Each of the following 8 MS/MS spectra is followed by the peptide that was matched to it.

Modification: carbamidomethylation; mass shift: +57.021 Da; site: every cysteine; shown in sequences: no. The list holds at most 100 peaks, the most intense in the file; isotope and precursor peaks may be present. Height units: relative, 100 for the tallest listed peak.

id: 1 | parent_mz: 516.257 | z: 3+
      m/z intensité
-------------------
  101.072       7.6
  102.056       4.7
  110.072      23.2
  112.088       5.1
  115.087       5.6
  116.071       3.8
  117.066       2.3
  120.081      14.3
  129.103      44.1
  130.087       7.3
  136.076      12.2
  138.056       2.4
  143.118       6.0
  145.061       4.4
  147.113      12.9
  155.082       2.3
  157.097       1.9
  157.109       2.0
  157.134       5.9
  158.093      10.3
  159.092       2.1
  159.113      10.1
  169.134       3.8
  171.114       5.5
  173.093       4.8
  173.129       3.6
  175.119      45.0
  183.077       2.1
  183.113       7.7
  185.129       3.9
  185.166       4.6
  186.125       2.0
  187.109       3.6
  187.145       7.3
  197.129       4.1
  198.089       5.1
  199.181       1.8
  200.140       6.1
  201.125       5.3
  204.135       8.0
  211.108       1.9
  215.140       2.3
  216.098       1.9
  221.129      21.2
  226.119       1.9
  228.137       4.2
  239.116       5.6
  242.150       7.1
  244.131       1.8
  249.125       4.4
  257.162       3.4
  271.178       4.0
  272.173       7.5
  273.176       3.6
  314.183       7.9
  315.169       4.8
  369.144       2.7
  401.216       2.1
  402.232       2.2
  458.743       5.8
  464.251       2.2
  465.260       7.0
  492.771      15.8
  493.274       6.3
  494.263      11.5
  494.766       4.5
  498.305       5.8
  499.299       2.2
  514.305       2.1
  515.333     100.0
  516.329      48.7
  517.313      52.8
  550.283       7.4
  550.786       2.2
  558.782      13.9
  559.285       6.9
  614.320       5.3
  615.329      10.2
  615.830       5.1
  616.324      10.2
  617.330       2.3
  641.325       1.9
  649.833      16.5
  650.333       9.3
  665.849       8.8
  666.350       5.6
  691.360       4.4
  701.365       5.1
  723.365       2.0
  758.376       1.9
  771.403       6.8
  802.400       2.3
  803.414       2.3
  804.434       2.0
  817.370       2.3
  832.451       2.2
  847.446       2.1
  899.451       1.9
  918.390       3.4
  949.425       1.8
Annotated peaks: y1 (175.119), a2 (221.129), y12++ (649.833), y9++ (492.771), imm F (120.081), y1-NH3 (158.093), y12++ isotope (650.333), imm Q (101.072), y10++ (550.283), y7 (771.403), y9++ isotope (493.274), y11++ (614.320), imm R-NH3 (112.088), b2 (249.125), y10++ isotope (550.786), y1-H2O (157.109), y13++ (723.365), y12-NH3++ (641.325)
Suggested sequence: TFAQDGRPQLGNSR
Assignment confidence: 0.90
Mods: none; Elemental formula: C64H103N23O22; Intensity explained: 22%; Residues the ladder does not order: G6-R7, P8-S13

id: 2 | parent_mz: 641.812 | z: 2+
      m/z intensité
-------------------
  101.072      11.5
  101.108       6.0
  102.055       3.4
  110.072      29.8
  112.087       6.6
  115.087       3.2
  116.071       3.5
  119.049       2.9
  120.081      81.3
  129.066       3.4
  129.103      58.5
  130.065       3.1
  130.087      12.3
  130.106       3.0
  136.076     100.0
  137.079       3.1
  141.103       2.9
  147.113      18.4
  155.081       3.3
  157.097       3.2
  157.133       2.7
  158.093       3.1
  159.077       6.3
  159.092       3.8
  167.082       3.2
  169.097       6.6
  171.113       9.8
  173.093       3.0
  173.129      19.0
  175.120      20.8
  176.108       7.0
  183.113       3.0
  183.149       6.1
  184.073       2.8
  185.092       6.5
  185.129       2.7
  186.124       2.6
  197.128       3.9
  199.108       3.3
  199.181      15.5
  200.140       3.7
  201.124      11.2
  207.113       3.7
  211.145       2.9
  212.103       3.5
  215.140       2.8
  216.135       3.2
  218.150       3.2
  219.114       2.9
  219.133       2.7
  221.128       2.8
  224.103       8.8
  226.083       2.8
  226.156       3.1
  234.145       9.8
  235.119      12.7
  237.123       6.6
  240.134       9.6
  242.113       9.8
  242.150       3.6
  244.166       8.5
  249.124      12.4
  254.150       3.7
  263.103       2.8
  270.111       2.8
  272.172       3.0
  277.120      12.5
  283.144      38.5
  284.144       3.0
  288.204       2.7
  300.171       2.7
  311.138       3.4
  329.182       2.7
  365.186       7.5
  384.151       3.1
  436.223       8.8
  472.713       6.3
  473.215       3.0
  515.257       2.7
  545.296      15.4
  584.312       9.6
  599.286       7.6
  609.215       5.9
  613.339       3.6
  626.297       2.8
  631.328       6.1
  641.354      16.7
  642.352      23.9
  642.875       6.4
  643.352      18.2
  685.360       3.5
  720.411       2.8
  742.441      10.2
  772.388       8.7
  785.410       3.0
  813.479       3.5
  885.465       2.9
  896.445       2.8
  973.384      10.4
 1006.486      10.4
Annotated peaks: imm F (120.081), y1 (175.120), b2 (277.120), a2 (249.124), y9 (1006.486), y5 (584.312), y7 (772.388), imm R-NH3 (112.087), y6 (685.360), imm E (102.055), y1-NH3 (158.093), y2 (272.172)
Suggested sequence: FESFSTPNTPR
Assignment confidence: 0.90
Mods: none; Elemental formula: C57H83N15O19; Intensity explained: 19%; Residues the ladder does not order: F1-E2, S3-F4, P7-T9

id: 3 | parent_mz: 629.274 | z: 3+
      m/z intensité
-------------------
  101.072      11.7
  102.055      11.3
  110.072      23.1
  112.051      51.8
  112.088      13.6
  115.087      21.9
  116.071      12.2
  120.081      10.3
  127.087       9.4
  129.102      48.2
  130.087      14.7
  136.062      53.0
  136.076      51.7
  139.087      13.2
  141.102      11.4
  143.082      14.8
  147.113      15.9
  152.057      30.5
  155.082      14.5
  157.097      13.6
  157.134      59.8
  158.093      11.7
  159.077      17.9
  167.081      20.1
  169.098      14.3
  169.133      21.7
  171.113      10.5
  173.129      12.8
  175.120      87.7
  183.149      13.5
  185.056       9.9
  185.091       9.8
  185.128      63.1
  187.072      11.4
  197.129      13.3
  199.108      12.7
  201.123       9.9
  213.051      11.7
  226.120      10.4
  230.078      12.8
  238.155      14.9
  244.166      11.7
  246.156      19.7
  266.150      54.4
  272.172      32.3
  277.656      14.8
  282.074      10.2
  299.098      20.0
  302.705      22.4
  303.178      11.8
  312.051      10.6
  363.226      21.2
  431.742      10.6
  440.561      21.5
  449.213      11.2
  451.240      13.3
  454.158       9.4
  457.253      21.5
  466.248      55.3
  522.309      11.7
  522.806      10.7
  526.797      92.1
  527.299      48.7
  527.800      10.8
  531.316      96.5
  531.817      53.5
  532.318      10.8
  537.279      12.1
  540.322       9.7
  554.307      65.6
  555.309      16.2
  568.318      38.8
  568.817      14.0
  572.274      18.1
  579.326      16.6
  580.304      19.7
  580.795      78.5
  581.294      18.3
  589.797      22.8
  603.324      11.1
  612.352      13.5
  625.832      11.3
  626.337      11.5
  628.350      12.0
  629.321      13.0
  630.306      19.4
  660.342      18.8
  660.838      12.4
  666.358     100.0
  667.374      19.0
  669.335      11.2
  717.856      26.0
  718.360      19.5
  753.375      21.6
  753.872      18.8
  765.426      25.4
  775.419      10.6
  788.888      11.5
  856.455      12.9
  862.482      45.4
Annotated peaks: y9++ (526.797), y1 (175.120), b2 (185.128), a2 (157.134), y9++ isotope (527.299), y10-H3PO4++ (568.318), y2 (272.172), y6++ (363.226), b3-H2O (238.155), y10-H3PO4++ isotope (568.817), imm R-NH3 (112.088), y5 (612.352), y1-NH3 (158.093), y11-H3PO4++ isotope (626.337), y11-H3PO4++ (625.832), imm E (102.055), y9++ 2nd isotope (527.800)
Suggested sequence: LAADS[Phospho]DT[Phospho]PTELSPRPR
Assignment confidence: 0.99
Mods: phosphorylation on S5 and phosphorylation on T7; Elemental formula: C72H122N22O33P2; Intensity explained: 23%; Residues the ladder does not order: L1-A2, A3-T7, P8-E10, S12-R14

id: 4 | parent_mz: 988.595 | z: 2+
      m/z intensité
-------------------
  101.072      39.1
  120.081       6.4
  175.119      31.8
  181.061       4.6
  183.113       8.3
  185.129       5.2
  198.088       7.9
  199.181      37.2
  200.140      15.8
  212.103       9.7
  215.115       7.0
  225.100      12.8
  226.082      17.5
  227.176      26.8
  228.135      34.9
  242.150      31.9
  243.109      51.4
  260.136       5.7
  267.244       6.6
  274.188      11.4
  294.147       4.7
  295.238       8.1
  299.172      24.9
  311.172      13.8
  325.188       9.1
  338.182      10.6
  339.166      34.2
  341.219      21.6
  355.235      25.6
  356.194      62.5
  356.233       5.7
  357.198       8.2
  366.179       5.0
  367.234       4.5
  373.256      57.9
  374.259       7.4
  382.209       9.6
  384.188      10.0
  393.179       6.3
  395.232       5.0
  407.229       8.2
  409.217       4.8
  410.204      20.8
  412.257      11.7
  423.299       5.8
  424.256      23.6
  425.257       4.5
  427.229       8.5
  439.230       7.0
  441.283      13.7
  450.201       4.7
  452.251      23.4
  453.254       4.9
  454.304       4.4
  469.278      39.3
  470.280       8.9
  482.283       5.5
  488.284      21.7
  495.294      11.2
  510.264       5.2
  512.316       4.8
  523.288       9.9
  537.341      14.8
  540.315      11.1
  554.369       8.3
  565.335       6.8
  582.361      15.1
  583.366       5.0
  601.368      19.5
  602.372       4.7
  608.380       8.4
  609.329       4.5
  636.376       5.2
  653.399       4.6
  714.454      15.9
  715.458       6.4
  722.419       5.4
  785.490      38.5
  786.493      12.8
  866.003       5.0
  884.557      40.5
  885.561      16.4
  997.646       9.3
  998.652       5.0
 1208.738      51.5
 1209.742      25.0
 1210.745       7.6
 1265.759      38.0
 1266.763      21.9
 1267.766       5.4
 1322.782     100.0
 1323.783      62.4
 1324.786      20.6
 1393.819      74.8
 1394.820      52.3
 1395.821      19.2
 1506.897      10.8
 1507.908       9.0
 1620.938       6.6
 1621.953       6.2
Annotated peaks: y13 (1322.782), y14 (1393.819), internal LQN (356.194), y13 isotope (1323.783), y3 (373.256), y14 isotope (1394.820), y11 (1208.738), internal QN (243.109), y8 (884.557), b4 (469.278), imm Q (101.072), y7 (785.490), y12 (1265.759), a2 (199.181), internal NL (228.135), internal LQ (242.150), y1 (175.119), b2 (227.176), b3 (355.235), y11 isotope (1209.742), internal NLA (299.172), internal PNIV (424.256), b4-NH3 (452.251), y12 isotope (1266.763), y4 (488.284), y13 2nd isotope (1324.786), y5 (601.368), y14 2nd isotope (1395.821), y8 isotope (885.561), y6 (714.454), internal NL-CO (200.140), b5 (582.361), a4 (441.283), y7 isotope (786.493), y2 (274.188), internal PNIVA (495.294), y15 (1506.897), internal PN (212.103), internal GPNI (382.209), y9 (997.646), internal PNI (325.188), y15 isotope (1507.908), b4 isotope (470.280), internal QNLA (427.229), internal PNIVAL (608.380), a5 (554.369), internal LQN isotope (357.198), y11 2nd isotope (1210.745), y3 isotope (374.259), internal QN-CO (215.115), b5-NH3 (565.335), y16 (1620.938), y6 isotope (715.458), y16 isotope (1621.953), y3-NH3 (356.233), y12 2nd isotope (1267.766), internal LA (185.129), b6-NH3 (636.376), b5 isotope (583.366), y17-H2O++ (866.003), y9 isotope (998.652), b4-NH3 isotope (453.254), y5 isotope (602.372), b6 (653.399), internal PNIV isotope (425.257)
Suggested sequence: ILQNLAGGPNIVALLDVVR via the M+1 peak
Assignment confidence: 0.90
Mods: none; Elemental formula: C89H155N25O25; Intensity explained: 81%; Residues the ladder does not order: P9-N10

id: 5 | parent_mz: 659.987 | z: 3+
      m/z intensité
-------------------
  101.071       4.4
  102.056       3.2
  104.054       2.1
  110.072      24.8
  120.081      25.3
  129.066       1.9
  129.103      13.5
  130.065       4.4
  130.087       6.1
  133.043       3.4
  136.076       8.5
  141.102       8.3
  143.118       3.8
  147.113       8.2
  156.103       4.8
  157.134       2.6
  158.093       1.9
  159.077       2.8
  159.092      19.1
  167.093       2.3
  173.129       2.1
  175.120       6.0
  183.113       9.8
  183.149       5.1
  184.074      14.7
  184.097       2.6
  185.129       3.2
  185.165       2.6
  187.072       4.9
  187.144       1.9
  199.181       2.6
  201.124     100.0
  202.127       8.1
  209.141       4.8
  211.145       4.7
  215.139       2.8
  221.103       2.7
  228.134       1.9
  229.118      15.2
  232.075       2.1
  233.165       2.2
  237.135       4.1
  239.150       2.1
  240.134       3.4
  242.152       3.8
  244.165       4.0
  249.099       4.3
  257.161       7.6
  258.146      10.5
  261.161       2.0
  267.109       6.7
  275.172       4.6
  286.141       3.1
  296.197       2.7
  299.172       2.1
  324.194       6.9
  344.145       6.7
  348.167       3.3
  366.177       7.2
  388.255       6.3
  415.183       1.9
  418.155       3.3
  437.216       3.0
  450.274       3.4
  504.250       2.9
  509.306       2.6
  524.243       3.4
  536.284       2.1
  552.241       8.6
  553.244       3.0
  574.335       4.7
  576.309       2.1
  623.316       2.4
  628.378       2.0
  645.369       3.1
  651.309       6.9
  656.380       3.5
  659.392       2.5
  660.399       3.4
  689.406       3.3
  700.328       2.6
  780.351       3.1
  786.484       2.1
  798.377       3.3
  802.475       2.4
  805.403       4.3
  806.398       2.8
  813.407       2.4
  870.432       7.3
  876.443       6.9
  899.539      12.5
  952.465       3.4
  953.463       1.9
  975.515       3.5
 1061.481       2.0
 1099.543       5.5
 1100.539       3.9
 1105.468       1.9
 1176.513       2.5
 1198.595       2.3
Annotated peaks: a2 (201.124), imm F (120.081), imm H (110.072), imm W (159.092), b2 (229.118), y1-H2O (129.103), y2-NH3 (258.146), y1 (147.113), a2 isotope (202.127), y2-H2O (257.161), internal VEH (366.177), b3 (344.145), internal EH (267.109), y3 (388.255), y1-NH3 (130.087), y8 (1099.543), internal DA (187.072), internal HV-CO (209.141), y4 (574.335), y2 (275.172), imm Q (101.071), y6 (805.403), internal EH-H2O (249.099), internal HV (237.135), y8 isotope (1100.539), internal LQ (242.152), imm C(cam) (133.043), y7 (952.465), internal CAW (418.155), internal VEH-H2O (348.167), imm E (102.056), internal DAV (286.141), b7 (780.351), y5 (645.369), internal AVEH (437.216), internal DA-CO (159.077), y9 (1198.595), internal CA (232.075), y7 isotope (953.463), b4 (415.183)
Suggested sequence: DLDAVEHVFFCAWLQK
Assignment confidence: 0.99
Mods: only the fixed ones; Elemental formula: C92H132N22O25S; Intensity explained: 60%; Residues the ladder does not order: D1-L2, V5-H7

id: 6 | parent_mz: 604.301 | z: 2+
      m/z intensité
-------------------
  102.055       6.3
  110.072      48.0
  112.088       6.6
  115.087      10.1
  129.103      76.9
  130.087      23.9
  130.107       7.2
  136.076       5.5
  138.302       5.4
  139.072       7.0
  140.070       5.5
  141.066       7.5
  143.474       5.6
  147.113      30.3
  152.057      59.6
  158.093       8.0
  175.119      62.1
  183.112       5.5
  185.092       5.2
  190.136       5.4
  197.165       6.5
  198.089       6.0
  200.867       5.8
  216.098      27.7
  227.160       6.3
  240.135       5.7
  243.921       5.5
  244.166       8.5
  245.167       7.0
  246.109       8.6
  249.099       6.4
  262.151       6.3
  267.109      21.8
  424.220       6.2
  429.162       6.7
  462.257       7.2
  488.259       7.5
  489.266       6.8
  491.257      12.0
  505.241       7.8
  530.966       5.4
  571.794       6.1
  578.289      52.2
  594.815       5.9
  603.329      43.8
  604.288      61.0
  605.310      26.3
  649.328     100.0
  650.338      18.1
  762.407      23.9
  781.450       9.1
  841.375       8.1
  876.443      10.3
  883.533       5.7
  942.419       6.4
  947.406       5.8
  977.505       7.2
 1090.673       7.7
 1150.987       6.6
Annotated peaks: y7 (649.328), y1 (175.119), y6 (578.289), y8 (762.407), y5 (491.257), internal SAS (246.109), y1-NH3 (158.093), y10 (977.505), b4-NH3 (429.162), imm R-NH3 (112.088), y2 (262.151), a1 (102.055)
Suggested sequence: ETTNIASASASR
Assignment confidence: 0.99
Mods: none; Elemental formula: C47H82N16O21; Intensity explained: 31%; Residues the ladder does not order: E1-T2, T3-N4, A8-A10

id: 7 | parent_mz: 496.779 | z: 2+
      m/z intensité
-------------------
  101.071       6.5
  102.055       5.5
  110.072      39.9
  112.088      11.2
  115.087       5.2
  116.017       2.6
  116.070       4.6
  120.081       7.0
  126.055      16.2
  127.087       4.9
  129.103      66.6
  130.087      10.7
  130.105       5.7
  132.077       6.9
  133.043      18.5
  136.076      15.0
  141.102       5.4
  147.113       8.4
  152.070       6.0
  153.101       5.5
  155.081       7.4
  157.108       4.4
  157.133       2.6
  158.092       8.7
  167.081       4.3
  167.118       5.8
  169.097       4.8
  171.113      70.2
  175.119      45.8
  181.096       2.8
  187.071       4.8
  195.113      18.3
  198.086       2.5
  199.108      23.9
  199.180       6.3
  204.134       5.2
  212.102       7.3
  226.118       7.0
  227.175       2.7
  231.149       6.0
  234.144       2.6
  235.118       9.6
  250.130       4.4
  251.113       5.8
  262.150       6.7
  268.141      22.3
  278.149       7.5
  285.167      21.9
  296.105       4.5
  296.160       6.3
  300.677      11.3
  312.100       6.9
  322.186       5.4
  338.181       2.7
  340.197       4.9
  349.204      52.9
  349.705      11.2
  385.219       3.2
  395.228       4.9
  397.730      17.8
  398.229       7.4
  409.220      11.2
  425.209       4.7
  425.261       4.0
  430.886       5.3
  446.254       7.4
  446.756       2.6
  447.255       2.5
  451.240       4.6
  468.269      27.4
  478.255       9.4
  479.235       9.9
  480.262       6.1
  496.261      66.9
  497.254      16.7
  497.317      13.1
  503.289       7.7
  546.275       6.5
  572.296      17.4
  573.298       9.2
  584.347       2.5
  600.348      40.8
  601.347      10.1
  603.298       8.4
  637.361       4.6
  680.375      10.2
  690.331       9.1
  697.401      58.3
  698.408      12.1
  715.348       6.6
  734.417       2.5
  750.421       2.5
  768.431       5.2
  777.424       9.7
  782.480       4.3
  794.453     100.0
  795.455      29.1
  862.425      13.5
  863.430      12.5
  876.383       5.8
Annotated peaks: y7 (794.453), a2 (171.113), y6 (697.401), y6++ (349.204), y1 (175.119), y5 (600.348), y7 isotope (795.455), b2 (199.108), y2-H2O (285.167), internal PP (195.113), y7++ (397.730), y6 isotope (698.408), y5++ (300.677), imm R-NH3 (112.088), y6++ isotope (349.705), y6-NH3 (680.375), y5 isotope (601.347), y7-NH3 (777.424), y1-NH3 (158.092), y4 (503.289), b3-H2O (278.149), y8++ (446.254), y7++ isotope (398.229), imm Q (101.071), b3 (296.160), internal PP-CO (167.118), internal PPTV (395.228), y6-H2O++ (340.197), y1-H2O (157.108), y3-NH3 (385.219), b2-H2O (181.096), y8++ isotope (446.756), y8++ 2nd isotope (447.255)
Suggested sequence: TPPPPTVQR
Assignment confidence: 0.99
Mods: none; Elemental formula: C44H73N13O13; Intensity explained: 49%; Residues the ladder does not order: T6-Q8

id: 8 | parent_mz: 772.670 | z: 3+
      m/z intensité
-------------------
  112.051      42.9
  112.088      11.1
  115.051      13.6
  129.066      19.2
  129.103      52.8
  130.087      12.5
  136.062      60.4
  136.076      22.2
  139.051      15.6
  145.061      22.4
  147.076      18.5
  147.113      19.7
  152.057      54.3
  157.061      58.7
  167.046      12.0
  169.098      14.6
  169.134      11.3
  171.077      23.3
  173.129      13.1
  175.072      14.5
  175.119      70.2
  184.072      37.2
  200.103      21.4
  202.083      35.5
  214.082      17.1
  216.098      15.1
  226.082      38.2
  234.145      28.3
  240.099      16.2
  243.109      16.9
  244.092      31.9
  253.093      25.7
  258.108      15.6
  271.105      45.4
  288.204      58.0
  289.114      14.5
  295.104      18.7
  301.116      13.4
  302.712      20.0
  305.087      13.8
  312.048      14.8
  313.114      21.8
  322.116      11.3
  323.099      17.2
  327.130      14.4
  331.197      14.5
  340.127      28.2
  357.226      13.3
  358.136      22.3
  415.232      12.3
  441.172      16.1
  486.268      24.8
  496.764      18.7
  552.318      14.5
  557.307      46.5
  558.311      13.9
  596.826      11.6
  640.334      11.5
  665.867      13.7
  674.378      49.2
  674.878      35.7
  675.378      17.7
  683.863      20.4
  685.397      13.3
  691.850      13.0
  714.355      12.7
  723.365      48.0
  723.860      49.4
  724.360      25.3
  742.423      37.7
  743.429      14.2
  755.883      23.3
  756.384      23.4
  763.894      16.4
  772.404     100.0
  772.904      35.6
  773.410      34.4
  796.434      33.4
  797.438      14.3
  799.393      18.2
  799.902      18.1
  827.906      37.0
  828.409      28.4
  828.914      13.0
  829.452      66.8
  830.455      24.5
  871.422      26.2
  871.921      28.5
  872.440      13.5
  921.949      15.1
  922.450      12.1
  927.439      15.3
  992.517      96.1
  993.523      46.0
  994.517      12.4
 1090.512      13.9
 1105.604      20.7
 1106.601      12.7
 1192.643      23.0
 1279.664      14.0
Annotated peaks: y9-H3PO4 (992.517), y1 (175.119), y8-H3PO4 (829.452), internal SS-H2O (157.061), y2 (288.204), y5-H3PO4 (557.307), y9-H3PO4 isotope (993.523), b4-H2O (271.105), y7-H3PO4 (742.423), b3-H2O (184.072), y17-H3PO4++ (827.906), b3 (202.083), y18-H3PO4++ isotope (871.921), y17-H3PO4++ isotope (828.409), y18-H3PO4++ (871.422), y4-H3PO4 (486.268), y8-H3PO4 isotope (830.455), y15-H3PO4++ isotope (756.384), y15-H3PO4++ (755.883), y11-H3PO4 (1192.643), internal GS (145.061), b5-H2O (358.136), imm Y (136.076), y10-H3PO4 (1105.604), y13-H3PO4++ (683.863), y9-H3PO4++ (496.764), internal SS-CO (147.076), y16-H3PO4++ (799.393), y16-H3PO4++ isotope (799.902), y8 (927.439), y19-H3PO4++ (921.949), internal SS (175.072), b4 (289.114), y7-H3PO4 isotope (743.429), y12-H3PO4 (1279.664), y9 (1090.512), y5-H3PO4 isotope (558.311), b2 (115.051), y3-H3PO4 (357.226), y6-H3PO4 (685.397), y17-H3PO4++ 2nd isotope (828.914), y10-H3PO4 isotope (1106.601), y8-H3PO4++ (415.232), y19-H3PO4++ isotope (922.450), y11-H3PO4++ (596.826), y12-H3PO4++ (640.334), imm R-NH3 (112.088)
Suggested sequence: GGSSSTSGSGSSSSIYSGKAES[Phospho]IR
Assignment confidence: 0.99
Mods: phosphorylation on S22; Elemental formula: C88H147N28O43P; Intensity explained: 49%; Residues the ladder does not order: S5-I15, S17-S22

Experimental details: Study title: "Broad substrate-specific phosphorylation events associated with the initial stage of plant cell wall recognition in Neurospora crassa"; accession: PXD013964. Sample from Neurospora crassa. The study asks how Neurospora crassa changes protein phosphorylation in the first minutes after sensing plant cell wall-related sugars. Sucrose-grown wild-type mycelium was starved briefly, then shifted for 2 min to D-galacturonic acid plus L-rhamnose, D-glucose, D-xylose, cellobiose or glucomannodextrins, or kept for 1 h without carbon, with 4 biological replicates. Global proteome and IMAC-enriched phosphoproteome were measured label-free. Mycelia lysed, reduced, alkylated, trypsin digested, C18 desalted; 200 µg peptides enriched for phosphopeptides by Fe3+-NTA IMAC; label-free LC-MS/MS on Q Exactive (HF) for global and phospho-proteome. Proteins were cut into peptides with trypsin.